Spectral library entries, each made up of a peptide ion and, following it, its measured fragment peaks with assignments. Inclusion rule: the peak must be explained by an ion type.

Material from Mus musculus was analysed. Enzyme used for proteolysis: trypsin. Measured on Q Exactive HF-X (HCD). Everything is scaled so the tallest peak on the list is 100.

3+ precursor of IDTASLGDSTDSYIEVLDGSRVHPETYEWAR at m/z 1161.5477
242.114 [5.8] "internal-TAS-H2O"
260.125 [5.1] "internal-TAS"
312.154 [11.9] "b3-H2O+"
330.165 [16.8] "b3+"
383.192 [9.3] "b4-H2O+"
470.224 [22.6] "b5-H2O+"
488.235 [11.1] "b5+"
583.309 [7.6] "b6-H2O+"
794.385 [38.7] "y13++"
825.396 [5.3] "y6+"
851.897 [8.1] "y14++"
908.440 [11.6] "y15++"
957.977 [9.1] "y16++"
1022.492 [16.0] "y17++"
1051.476 [11.0] "y8+"
1204.091 [28.5] "y20++"
1261.607 [14.8] "y21++"
1355.627 [33.0] "y23++"
1441.651 [100.0] "y25++"
1541.706 [31.8] "y27++"
1627.787 [6.9] "y29++"
Estimated probability: 99%

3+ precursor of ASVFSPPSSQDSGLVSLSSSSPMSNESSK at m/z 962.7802
201.124 [13.4] "internal-SL"
235.109 [8.9] "internal-FS"
240.134 [35.4] "b3-H2O+"
258.144 [18.2] "b3+"
282.145 [9.4] "internal-SPP"
321.177 [11.6] "y3+"
440.195 [11.7] "y8++"
474.235 [19.7] "b5-H2O+"
492.245 [24.3] "b5+"
564.264 [10.5] "y5+"
589.295 [4.8] "b6+"
612.263 [13.2] "internal-PPSSQD"
651.291 [19.3] "y6+"
773.376 [5.0] "b8+"
782.338 [8.0] "y7+"
861.387 [8.2] "y8-H2O+"
879.386 [100.0] "y8+"
966.418 [49.2] "y9+"
1053.451 [42.9] "y10+"
1140.486 [48.4] "y11+"
1198.062 [26.6] "y24++"
1227.513 [72.3] "y12+"
1247.555 [16.0] "b13+"
1342.618 [13.5] "b14-H2O+"
1360.640 [18.2] "b14+"
1427.633 [30.4] "y14+"
1459.716 [7.3] "b15+"
Estimated probability: 99%